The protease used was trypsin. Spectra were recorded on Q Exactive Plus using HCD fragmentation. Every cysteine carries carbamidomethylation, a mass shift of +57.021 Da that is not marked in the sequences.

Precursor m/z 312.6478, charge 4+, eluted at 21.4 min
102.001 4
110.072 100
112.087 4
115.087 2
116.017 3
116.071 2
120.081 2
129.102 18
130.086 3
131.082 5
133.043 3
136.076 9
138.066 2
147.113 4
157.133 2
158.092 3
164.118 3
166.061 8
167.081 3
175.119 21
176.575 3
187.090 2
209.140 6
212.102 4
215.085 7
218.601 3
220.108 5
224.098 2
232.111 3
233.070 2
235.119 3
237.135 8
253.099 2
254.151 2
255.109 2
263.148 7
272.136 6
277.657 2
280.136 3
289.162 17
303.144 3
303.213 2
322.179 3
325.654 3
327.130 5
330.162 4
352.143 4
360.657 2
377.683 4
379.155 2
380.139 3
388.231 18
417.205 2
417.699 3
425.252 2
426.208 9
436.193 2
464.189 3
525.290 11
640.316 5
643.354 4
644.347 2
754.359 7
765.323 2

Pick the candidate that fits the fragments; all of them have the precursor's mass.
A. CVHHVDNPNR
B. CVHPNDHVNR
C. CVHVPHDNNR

B, that is, CVHPNDHVNR.

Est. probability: 0.99
Annotated peaks: 175.119 is y(1), 289.162 is y(2), 388.231 is y(3), 525.290 is y(4), 263.148 is y(4)++, 640.316 is y(5), 754.359 is y(6), 377.683 is y(6)++, 426.208 is y(7)++, 330.162 is y(8)+++, 158.092 is y(1)-NH3, 272.136 is y(2)-NH3, 417.205 is y(7)-H2O++, 417.699 is y(7)-NH3++, 379.155 is b(3)-H2O, 133.043 is a(1), 232.111 is a(2), 209.140 is int VH-CO, 212.102 is int PN, 235.119 is int HP, 237.135 is int VH, 327.130 is int PND, 464.189 is int HPND, 110.072 is imm. H, 112.087 is imm. R-NH3